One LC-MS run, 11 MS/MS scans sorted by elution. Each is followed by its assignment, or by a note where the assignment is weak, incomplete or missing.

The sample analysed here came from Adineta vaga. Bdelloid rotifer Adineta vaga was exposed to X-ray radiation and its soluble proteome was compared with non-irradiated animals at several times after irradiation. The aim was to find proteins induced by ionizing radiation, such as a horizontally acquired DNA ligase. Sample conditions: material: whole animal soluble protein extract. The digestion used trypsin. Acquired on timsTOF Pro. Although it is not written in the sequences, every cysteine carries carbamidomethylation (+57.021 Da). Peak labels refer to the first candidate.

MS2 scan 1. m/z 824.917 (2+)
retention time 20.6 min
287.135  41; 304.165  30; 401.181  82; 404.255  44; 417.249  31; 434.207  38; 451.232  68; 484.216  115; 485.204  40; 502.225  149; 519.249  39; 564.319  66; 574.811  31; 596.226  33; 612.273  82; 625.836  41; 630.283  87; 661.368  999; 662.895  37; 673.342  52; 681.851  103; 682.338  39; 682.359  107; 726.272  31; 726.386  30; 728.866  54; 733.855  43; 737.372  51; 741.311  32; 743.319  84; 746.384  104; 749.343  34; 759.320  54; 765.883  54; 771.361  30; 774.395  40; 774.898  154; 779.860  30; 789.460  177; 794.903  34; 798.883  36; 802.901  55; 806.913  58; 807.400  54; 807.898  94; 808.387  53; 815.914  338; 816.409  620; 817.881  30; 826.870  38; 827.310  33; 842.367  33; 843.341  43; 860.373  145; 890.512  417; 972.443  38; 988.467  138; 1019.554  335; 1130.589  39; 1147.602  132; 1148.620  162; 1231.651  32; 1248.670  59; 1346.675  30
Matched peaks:
287.135: b3
304.165: y2
401.181: b4
434.207: y3-NH3
451.232: y3
484.216: b5-H2O
485.204: b5-NH3
502.225: b5
564.319: y4
612.273: b6-H2O
630.283: b6
661.368: y5
673.342: b12++
681.851: y11++
682.359: y11++ iso1
728.866: b13-H2O++
737.372: y12-NH3++
741.311: b7-H2O
759.320: b7
765.883: y13-NH3++
774.395: y13++
789.460: y6
815.914: precursor-H2O++
816.409: precursor-NH3++
842.367: b8-H2O
843.341: b8-NH3
860.373: b8
890.512: y7
988.467: b9
1019.554: y8
1130.589: y9-NH3
1147.602: y9
1231.651: y10-NH3
1248.670: y10
Leading candidate: TGQNTQETKPLFER [very strong]
Formula: C70H113N21O25; Calculated mass: 1647.8216 Da; Bond coverage: 11 of 13; Residues whose order the peaks leave open: G2-Q3, E13-R14

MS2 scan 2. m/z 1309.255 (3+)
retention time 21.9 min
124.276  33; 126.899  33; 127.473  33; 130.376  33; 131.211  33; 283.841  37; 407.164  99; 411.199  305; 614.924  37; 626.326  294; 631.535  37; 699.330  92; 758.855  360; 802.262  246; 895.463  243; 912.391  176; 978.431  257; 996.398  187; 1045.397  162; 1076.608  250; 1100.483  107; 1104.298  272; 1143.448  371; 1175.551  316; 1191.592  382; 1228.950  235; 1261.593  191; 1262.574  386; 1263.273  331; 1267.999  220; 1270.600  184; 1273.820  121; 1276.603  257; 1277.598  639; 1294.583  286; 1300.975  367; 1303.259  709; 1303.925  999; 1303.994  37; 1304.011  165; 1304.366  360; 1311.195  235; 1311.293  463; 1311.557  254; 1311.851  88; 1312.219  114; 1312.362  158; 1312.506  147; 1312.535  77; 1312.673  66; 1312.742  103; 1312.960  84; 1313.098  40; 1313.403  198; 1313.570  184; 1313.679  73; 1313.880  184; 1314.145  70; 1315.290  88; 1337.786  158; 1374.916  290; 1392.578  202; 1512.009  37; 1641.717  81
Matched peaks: none made
Leading candidate: unidentified

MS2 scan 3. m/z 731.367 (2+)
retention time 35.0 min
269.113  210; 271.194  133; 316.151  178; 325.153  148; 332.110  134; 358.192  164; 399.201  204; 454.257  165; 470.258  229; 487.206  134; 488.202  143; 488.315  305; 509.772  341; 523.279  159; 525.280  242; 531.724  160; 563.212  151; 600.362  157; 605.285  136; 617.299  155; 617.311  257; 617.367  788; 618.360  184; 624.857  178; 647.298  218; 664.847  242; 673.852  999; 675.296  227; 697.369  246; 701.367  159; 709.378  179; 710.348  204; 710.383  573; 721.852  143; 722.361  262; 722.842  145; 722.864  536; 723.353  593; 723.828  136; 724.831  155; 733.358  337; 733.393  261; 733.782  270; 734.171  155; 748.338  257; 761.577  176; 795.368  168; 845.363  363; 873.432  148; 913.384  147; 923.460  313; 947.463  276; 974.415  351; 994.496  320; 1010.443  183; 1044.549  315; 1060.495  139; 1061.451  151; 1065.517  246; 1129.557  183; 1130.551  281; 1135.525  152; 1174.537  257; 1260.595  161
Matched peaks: none made
Leading candidate: unknown

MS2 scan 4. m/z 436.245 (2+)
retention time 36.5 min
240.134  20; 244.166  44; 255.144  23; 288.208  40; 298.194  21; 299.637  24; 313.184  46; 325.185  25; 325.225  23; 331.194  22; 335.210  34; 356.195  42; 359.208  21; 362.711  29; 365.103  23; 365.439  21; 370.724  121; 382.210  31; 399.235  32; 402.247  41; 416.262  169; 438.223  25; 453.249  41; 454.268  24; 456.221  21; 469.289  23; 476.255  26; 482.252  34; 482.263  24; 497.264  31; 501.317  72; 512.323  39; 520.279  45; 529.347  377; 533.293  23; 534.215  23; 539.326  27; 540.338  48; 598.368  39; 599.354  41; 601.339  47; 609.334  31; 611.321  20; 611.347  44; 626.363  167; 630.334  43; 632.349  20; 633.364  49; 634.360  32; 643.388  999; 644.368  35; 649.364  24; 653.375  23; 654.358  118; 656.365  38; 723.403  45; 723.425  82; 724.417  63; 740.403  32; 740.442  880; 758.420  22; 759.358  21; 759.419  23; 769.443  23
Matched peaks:
325.185: int PNL
356.195: int NLQ
370.724: y6++
399.235: y3-NH3
416.262: y3
453.249: int PNLQ
512.323: y4-NH3
529.347: y4
626.363: y5-NH3
643.388: y5
740.442: y6
Leading candidate: MPNLQLR [strong]
Formula: C37H66N12O10S; Calculated mass: 870.4746 Da; Bond coverage: 4 of 6; Residues whose order the peaks leave open: Q5-R7

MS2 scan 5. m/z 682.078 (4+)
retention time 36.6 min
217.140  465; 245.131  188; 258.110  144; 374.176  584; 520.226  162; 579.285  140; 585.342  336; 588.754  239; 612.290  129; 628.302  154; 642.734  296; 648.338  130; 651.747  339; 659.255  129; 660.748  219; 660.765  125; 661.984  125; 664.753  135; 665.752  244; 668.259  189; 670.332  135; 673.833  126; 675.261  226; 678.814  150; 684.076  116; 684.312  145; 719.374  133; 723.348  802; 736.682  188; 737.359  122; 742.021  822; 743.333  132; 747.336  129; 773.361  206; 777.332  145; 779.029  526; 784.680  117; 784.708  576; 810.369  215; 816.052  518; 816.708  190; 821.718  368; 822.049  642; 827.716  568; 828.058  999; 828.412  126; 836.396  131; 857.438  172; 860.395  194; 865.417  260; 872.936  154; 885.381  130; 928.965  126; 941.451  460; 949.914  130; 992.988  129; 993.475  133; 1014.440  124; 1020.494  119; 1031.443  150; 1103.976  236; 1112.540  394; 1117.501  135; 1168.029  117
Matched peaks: none made
Leading candidate: not identified

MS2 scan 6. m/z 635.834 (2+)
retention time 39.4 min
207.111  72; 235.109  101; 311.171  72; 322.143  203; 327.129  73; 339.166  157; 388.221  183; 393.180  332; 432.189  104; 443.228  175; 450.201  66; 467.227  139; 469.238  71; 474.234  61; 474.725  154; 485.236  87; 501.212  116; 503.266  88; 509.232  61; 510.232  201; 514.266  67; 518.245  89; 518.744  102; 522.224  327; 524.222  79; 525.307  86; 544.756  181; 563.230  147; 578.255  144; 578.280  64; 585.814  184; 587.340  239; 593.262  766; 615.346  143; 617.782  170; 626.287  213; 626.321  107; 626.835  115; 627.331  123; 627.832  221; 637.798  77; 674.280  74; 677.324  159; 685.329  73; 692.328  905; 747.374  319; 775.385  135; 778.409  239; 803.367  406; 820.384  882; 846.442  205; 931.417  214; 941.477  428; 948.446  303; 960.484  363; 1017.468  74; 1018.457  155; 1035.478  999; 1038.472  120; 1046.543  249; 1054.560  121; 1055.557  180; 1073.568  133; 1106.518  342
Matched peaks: none made
Leading candidate: unidentified

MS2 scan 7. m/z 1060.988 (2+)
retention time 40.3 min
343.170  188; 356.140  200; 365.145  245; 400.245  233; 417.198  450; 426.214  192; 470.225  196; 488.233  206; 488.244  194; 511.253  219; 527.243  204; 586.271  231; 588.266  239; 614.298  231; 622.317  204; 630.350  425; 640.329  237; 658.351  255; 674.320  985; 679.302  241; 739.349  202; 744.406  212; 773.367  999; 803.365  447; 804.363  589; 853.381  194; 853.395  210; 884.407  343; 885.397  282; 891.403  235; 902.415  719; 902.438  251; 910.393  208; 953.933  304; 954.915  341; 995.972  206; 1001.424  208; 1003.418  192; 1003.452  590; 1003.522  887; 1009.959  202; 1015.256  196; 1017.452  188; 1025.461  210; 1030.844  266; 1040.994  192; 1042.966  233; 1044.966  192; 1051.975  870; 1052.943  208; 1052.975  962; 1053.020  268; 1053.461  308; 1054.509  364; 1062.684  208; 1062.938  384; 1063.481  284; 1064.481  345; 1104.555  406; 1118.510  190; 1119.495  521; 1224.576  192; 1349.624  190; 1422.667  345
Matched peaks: none made
Leading candidate: no peptide assigned

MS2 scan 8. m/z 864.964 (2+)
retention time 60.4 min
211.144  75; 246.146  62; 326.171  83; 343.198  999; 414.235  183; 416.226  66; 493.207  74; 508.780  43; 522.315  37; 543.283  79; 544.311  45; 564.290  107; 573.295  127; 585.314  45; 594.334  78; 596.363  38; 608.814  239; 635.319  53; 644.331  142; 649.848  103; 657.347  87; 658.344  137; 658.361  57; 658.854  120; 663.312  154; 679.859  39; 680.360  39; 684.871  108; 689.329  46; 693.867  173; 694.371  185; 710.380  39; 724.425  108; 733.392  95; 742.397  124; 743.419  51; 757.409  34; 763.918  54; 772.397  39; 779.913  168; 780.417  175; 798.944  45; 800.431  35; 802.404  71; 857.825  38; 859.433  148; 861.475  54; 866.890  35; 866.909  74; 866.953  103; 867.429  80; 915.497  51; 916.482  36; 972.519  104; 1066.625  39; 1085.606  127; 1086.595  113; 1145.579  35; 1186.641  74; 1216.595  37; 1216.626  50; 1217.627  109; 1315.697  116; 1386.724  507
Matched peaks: none made
Leading candidate: unidentified

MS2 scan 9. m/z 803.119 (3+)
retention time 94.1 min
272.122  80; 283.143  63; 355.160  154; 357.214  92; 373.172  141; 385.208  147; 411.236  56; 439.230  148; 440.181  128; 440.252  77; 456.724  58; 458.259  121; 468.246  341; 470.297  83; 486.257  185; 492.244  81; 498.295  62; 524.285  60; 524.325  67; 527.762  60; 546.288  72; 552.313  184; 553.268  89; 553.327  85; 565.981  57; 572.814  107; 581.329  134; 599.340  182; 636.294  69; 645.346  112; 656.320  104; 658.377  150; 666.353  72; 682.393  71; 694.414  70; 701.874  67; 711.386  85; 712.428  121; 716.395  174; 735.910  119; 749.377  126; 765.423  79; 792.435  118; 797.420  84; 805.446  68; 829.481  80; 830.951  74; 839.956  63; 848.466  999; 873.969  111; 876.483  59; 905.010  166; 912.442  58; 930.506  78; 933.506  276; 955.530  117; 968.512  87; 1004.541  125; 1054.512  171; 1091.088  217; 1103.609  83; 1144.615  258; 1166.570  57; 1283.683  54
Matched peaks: none made
Leading candidate: no reliable match

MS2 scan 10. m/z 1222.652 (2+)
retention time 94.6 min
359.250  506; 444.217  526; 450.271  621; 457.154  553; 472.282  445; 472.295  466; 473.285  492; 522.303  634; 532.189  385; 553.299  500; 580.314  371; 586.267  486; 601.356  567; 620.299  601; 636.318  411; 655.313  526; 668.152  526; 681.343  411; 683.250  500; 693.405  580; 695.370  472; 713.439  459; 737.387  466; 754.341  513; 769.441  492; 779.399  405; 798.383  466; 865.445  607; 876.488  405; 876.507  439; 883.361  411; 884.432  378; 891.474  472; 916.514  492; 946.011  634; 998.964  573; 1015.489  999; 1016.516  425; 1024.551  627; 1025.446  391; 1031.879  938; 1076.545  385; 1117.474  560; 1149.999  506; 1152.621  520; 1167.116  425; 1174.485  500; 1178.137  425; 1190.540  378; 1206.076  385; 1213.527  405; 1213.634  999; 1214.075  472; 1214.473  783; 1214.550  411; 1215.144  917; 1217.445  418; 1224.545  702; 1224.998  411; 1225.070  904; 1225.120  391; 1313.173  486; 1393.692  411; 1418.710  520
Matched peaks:
472.282: y4
553.299: b5
713.439: y6
754.341: b7-NH3
876.488: y7
1213.634: precursor-H2O++
Leading candidate: LPNDLSMLENTNILYLQPLSR [weak]

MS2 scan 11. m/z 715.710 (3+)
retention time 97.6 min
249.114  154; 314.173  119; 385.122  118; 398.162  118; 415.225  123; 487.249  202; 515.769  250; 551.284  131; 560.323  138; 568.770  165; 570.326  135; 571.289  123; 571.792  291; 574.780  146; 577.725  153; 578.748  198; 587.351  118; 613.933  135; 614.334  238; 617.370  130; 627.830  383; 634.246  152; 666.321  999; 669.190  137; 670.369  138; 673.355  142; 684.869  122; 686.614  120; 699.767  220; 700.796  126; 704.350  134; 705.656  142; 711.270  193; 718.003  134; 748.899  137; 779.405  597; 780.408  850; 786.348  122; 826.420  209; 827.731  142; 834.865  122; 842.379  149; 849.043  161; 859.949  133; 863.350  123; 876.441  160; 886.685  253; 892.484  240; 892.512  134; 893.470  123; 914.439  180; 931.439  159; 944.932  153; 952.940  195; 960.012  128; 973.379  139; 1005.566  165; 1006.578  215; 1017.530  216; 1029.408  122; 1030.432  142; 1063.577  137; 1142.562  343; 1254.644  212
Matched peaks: none made
Leading candidate: no reliable match